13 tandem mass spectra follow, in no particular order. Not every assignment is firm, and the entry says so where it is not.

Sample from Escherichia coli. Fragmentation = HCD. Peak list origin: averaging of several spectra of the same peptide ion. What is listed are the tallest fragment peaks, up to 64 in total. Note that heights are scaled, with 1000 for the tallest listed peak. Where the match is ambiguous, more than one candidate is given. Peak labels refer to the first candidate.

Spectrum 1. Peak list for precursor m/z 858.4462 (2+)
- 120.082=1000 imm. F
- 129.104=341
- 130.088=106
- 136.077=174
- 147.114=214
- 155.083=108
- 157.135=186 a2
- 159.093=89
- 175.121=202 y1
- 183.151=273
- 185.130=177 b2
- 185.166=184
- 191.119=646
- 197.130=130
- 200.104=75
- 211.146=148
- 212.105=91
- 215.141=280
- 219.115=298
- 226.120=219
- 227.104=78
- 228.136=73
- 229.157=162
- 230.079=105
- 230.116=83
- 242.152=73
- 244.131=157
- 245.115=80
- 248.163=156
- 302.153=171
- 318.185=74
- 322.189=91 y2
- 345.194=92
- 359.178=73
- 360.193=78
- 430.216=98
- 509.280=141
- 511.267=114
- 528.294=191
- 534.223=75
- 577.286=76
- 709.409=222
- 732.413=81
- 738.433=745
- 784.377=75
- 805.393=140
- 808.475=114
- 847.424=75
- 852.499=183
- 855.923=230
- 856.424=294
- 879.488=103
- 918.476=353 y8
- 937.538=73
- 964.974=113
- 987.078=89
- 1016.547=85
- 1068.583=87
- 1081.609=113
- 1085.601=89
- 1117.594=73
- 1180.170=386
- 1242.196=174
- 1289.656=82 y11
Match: ALELEEIPGIVN(deam)DFR
Reliability: 0.90
Also possible: -
Modified residues: deamidation on N12
Formula: C77H122N18O26
Calculated mass: 1714.8778 Da
Intensity explained: 19%
Protein: N-ethylmaleimide reductase (nemA, P77258)
Order not shown by the fragments: A1-L2, E3-L4, E5-I7, P8-D13

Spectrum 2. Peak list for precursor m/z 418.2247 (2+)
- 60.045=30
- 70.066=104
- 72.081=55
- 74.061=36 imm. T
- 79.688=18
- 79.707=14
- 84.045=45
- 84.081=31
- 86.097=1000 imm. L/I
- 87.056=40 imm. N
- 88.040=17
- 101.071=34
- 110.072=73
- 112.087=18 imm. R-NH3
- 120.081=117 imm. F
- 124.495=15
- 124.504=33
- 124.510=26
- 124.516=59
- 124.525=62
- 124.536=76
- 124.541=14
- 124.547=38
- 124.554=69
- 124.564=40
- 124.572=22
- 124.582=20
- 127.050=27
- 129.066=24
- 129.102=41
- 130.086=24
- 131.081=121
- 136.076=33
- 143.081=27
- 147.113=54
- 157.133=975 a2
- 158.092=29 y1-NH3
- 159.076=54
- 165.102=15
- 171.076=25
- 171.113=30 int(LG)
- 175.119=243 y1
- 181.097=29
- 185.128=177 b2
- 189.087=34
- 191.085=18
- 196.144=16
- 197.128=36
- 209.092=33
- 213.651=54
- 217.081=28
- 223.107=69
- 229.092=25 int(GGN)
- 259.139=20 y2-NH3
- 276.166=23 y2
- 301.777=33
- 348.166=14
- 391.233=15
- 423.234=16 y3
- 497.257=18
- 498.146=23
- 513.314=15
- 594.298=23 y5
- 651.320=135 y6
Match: ALGGNFTR
Reliability: 0.99
Also possible: -
Modified residues: none
Formula: C36H58N12O11
Calculated mass: 834.4348 Da
Intensity explained: 62%
Order not shown by the fragments: A1-L2, G4-N5

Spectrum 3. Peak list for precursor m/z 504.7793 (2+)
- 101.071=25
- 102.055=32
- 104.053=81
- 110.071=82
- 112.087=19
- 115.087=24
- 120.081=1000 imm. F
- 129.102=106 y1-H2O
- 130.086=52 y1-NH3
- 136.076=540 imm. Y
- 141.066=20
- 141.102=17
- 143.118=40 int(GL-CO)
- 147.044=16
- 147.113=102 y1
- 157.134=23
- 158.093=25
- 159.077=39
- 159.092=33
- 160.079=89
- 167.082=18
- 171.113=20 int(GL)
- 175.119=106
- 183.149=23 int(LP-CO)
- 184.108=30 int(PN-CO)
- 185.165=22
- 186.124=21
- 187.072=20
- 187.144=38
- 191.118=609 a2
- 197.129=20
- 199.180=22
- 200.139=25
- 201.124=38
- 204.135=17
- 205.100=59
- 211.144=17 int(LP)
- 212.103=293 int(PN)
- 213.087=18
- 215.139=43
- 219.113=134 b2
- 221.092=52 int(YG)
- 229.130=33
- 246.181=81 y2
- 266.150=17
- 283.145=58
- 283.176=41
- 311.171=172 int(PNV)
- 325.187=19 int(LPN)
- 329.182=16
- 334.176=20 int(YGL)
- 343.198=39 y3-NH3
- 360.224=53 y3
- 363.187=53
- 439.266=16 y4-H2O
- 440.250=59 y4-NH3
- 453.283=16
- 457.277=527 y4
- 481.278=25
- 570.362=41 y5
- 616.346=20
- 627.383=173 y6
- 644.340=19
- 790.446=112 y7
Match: AFYGLPNVK
Reliability: 0.99
Also possible: -
Modified residues: none
Formula: C49H73N11O12
Calculated mass: 1007.5440 Da
Intensity explained: 77%
Protein: Threonine synthase (thrC, P00934)
Order not shown by the fragments: A1-F2

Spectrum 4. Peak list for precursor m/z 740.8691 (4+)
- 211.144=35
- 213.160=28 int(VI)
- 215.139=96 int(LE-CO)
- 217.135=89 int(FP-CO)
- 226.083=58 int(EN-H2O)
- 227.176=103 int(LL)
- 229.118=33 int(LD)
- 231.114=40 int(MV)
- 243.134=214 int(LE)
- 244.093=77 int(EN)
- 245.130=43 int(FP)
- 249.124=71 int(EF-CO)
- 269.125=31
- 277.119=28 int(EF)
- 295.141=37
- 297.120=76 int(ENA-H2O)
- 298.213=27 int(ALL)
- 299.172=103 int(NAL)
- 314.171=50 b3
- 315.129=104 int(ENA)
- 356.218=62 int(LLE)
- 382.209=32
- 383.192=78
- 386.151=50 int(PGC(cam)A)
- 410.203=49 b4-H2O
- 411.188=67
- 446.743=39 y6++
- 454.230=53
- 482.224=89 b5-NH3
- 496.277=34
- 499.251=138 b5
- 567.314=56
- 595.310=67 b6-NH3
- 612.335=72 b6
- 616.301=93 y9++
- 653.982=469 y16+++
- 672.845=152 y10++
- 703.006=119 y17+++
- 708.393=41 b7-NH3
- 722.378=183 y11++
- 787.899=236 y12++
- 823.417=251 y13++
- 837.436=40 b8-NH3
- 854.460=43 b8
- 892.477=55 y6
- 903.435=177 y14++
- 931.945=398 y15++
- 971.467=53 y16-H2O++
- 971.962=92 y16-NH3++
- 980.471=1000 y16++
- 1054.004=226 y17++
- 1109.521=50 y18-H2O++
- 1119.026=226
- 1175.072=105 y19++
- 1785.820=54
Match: ALENALLEFPGC(cam)AMVISHDRWFLDR
Reliability: 0.99
Also possible: -
Modified residues: carbamidomethylation on C12
Formula: C133H202N36O37S2
Calculated mass: 2959.4473 Da
Intensity explained: 89%
Protein: Energy-dependent translational throttle protein EttA (ettA, P0A9W3)
Order not shown by the fragments: A1-E3, N4-A5, L7-E8, S17-D19, R20-R25

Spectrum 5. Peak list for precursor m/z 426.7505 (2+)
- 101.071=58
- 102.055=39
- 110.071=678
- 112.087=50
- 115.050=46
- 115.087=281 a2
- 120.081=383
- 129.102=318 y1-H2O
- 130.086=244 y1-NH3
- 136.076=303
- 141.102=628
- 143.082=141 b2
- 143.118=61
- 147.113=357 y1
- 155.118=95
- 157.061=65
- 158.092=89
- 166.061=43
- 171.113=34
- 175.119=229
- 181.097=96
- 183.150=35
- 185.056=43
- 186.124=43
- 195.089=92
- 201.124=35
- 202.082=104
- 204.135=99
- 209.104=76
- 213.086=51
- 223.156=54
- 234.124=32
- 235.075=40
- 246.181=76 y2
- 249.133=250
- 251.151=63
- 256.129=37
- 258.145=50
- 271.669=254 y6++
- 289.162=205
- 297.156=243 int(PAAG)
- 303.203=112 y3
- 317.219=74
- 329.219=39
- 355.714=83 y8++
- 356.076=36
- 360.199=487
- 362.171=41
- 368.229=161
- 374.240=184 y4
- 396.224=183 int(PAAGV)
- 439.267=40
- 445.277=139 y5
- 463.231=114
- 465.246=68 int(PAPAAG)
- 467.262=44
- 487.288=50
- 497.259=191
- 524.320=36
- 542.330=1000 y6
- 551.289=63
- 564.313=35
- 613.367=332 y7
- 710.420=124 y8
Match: AAPAPAAGVK
Reliability: 0.99
Also possible: -
Modified residues: none
Formula: C38H65N11O11
Calculated mass: 851.4865 Da
Intensity explained: 42%
Protein: Dihydrolipoyllysine-residue acetyltransferase component of pyruvate dehydrogenase complex (aceF, P06959)
Order not shown by the fragments: none

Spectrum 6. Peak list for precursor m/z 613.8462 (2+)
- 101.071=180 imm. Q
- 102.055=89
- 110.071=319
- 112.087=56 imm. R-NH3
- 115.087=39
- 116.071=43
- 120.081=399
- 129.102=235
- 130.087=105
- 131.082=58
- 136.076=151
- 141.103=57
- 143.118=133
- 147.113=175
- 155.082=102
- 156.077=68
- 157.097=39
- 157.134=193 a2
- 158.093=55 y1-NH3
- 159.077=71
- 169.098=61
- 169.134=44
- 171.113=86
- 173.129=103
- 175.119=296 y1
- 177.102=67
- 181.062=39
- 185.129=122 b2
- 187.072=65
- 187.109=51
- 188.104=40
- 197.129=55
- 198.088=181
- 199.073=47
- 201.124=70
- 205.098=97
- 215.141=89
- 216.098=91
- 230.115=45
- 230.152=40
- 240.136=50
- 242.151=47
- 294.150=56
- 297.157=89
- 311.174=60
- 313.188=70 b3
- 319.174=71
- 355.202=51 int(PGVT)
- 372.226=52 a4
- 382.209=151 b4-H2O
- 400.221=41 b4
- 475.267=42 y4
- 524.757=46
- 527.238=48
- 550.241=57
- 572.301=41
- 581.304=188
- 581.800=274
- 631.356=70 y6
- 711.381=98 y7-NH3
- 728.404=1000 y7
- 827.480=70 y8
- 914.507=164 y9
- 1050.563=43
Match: ALQSVPGVTQAR
Reliability: 0.99
Also possible: -
Modified residues: none
Formula: C52H91N17O17
Calculated mass: 1225.6779 Da
Intensity explained: 38%
Protein: Copper-exporting P-type ATPase (copA, Q59385)
Order not shown by the fragments: A1-L2, G7-V8, T9-A11

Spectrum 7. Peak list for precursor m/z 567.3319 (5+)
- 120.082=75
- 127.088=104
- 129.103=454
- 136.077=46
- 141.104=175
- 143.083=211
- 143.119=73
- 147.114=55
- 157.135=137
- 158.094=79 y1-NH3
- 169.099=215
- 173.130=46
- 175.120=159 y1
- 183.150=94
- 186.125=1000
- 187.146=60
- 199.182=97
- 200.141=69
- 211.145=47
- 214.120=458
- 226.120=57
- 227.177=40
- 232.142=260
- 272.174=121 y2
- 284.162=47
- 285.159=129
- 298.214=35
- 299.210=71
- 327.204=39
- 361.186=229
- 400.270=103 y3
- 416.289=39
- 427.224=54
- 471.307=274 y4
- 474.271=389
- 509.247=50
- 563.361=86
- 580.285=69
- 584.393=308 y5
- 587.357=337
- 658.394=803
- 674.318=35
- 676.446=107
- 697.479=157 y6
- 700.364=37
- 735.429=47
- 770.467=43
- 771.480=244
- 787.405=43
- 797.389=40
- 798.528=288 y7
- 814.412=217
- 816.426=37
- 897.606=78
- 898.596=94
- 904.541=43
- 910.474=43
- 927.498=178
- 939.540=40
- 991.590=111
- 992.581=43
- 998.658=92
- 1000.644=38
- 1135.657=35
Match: ADNLRN(deam)VAAALGKPLSELTVTILAKPR
Reliability: 0.50
Also possible: ADN(deam)LRNVAAALGKPLSELTVTILAKPR (confidence 0.40)
Same sequence; the site is what is uncertain.
Protein: Fructose-1,6-bisphosphatase 1 class 2 (glpX, P0A9C9)

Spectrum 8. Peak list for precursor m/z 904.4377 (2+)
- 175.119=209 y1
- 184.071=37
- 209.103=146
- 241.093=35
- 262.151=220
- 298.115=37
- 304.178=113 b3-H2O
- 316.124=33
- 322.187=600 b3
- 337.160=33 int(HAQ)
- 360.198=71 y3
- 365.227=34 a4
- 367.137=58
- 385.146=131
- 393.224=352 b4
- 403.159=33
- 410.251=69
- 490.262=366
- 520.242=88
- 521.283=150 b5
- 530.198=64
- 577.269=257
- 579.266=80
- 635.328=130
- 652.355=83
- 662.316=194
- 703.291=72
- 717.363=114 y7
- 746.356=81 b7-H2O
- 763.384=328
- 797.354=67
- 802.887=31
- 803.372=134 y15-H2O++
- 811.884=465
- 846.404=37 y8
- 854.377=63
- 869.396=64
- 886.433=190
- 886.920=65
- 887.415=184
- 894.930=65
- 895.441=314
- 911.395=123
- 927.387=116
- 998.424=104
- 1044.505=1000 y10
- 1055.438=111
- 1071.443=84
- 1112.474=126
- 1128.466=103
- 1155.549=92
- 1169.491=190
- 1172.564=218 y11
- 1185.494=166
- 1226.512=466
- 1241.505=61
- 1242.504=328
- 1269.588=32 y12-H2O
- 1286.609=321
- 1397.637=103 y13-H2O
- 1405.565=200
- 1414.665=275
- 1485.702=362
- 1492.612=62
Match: ALHAQN(deam)QPTETANAGQR
Reliability: 0.98
Also possible: -
Modified residues: deamidation on N6
Formula: C73H118N26O28
Calculated mass: 1806.8609 Da
Intensity explained: 31%
Protein: Selenocysteine-specific elongation factor (selB, P14081)
Order not shown by the fragments: A1-H3, P8-T9, T11-A14, G15-Q16

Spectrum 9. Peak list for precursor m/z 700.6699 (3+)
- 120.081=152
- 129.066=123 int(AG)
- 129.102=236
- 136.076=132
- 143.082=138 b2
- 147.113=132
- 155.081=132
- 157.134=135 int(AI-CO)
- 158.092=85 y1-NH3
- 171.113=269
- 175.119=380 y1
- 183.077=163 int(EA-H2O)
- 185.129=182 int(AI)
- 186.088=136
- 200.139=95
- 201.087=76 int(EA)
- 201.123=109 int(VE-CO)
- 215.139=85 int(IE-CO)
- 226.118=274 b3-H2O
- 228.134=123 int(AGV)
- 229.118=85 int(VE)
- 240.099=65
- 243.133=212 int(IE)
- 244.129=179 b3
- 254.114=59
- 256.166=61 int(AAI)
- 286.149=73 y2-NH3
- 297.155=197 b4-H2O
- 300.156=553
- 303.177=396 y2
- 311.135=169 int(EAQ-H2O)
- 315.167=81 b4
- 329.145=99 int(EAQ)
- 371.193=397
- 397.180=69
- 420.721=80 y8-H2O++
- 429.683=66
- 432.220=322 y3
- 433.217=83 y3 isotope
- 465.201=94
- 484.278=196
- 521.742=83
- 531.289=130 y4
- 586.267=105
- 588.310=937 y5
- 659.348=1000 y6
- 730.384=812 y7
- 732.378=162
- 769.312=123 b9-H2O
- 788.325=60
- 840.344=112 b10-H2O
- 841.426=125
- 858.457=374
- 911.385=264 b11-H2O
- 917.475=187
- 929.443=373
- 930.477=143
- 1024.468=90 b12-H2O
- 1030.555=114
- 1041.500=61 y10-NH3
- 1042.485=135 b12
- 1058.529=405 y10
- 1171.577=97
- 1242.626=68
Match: AATAGN(deam)GNEAAIEAQAAGVEQR
Reliability: 0.75
Also possible: AATAGNGN(deam)EAAIEAQAAGVEQR (confidence 0.25)
Same sequence; the site is what is uncertain.
Protein: Fumarate reductase flavoprotein subunit (frdA, P00363)

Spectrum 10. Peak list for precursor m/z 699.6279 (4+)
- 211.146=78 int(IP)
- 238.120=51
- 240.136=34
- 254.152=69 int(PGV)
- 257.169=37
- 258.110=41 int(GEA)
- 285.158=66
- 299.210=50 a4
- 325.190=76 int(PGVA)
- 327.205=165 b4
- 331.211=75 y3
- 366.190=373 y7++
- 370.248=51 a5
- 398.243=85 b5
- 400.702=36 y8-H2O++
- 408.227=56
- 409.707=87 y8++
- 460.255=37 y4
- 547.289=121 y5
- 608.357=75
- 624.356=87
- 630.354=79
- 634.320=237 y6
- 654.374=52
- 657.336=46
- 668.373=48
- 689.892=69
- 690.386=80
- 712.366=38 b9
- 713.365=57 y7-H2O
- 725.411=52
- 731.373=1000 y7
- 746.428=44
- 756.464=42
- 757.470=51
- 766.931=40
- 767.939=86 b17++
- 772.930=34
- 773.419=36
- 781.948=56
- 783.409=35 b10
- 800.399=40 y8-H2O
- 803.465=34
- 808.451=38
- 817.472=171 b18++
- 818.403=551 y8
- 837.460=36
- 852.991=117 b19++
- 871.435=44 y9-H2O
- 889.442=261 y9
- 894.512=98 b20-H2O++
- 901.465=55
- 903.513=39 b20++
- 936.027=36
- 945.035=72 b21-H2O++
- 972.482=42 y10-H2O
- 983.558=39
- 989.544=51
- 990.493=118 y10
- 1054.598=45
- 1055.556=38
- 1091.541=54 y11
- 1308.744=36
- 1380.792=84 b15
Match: AALAAGGEAAKKVEIPGVATTASPSSEVGR
Reliability: 0.99
Also possible: -
Modified residues: none
Formula: C119H203N35O42
Calculated mass: 2794.4825 Da
Intensity explained: 74%
Protein: Protein YdgH (ydgH, P76177)
Order not shown by the fragments: A1-A4, G6-A9, K11-I15, P16-G17, V28-R30

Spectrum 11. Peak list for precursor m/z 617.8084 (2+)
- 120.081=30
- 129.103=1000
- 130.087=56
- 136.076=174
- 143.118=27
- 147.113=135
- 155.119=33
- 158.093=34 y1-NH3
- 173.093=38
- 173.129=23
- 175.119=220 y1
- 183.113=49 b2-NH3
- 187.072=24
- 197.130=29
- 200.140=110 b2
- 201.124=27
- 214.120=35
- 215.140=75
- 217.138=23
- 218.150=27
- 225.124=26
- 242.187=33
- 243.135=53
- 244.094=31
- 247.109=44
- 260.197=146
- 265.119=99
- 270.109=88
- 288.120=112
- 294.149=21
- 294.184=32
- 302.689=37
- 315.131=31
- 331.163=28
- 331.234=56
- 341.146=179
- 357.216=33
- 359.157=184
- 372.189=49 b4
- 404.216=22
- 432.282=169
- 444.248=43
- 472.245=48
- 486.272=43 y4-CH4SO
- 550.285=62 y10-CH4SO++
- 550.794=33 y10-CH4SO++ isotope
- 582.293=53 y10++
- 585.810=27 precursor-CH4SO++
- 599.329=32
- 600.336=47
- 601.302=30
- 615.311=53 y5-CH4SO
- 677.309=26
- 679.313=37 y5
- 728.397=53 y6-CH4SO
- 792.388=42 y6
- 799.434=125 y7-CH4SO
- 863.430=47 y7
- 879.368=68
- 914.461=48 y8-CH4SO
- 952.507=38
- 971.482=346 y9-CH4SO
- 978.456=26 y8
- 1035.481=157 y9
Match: AKGDALEM(ox)LDR
Reliability: 0.99
Also possible: -
Modified residues: oxidation on M8
Formula: C50H87N15O19S
Calculated mass: 1233.6023 Da
Intensity explained: 31%
Protein: Lipoprotein NlpE (nlpE, P40710)
Order not shown by the fragments: E7-D10

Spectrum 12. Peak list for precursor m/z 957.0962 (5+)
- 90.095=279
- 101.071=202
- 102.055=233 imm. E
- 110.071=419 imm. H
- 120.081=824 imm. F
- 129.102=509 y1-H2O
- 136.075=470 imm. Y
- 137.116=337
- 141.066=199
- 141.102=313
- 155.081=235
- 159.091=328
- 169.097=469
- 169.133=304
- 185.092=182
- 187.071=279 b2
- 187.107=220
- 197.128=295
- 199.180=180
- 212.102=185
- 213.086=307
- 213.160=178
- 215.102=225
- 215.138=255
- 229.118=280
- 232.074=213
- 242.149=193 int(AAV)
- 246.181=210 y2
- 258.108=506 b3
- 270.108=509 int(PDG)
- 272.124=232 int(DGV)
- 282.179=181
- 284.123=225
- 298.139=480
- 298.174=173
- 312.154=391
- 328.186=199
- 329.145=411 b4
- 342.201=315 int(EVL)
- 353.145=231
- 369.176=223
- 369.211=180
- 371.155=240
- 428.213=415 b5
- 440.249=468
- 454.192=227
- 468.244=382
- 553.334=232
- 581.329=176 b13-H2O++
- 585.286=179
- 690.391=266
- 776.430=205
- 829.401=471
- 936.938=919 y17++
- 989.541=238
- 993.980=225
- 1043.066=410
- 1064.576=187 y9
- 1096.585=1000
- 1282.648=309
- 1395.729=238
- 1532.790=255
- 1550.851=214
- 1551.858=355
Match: ADAAVVASLKPVGFIASAIADGVTETEVLLPDGASEHDYSLRPSDVK
Reliability: 0.60
Also possible: -

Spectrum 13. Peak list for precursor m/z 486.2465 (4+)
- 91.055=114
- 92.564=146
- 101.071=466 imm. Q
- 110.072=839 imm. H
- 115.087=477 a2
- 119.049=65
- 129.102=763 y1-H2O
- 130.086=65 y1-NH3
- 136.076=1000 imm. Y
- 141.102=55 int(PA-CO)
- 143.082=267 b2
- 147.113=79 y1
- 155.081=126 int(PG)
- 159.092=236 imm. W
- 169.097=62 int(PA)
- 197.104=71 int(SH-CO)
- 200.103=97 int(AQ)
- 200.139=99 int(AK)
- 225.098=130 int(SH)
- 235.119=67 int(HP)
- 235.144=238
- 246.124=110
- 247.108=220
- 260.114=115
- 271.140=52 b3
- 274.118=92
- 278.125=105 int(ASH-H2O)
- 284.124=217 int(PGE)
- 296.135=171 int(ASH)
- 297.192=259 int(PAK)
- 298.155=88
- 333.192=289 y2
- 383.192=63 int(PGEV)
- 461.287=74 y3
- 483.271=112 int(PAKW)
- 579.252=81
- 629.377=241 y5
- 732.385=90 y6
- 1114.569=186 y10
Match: AAQYVASHPGEVCPAKWK
Reliability: 0.90
Also possible: -
Modified residues: none
Formula: C88H132N24O24S
Calculated mass: 1940.9567 Da
Intensity explained: 84%
Protein: Alkyl hydroperoxide reductase C (ahpC, P0AE08)
Order not shown by the fragments: Y4-H8, P9-V12, P14-A15